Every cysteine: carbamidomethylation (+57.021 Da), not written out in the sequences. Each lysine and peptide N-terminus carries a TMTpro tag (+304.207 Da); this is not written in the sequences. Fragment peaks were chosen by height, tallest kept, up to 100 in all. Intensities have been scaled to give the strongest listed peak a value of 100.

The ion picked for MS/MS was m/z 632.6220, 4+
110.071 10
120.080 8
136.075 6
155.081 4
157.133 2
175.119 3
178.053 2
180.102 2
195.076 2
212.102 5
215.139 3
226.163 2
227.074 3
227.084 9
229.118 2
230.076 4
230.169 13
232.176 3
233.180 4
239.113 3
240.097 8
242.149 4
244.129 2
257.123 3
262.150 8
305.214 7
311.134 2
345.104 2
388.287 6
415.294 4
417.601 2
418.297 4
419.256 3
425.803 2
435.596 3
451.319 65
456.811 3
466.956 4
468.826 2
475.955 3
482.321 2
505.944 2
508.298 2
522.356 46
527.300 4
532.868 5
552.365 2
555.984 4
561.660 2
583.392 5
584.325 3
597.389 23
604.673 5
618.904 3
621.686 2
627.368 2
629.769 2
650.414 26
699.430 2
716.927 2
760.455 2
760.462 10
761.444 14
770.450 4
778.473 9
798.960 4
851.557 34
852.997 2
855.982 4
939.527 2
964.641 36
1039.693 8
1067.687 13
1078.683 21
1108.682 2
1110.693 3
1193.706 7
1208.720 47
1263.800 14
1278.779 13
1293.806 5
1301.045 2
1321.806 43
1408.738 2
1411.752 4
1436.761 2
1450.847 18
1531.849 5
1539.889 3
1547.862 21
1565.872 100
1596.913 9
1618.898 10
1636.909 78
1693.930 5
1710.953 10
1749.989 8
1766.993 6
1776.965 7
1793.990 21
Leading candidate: not identified
Neutral mass: 2526.459 Da

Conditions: Taxonomy: Rattus norvegicus. Recorded for this sample: material: primary neurons. Proteins were proteolysed with trypsin. The spectra were recorded on Orbitrap Exploris 480. Fragment m/z values are singly charged equivalents where a charge could be assigned, and as recorded otherwise.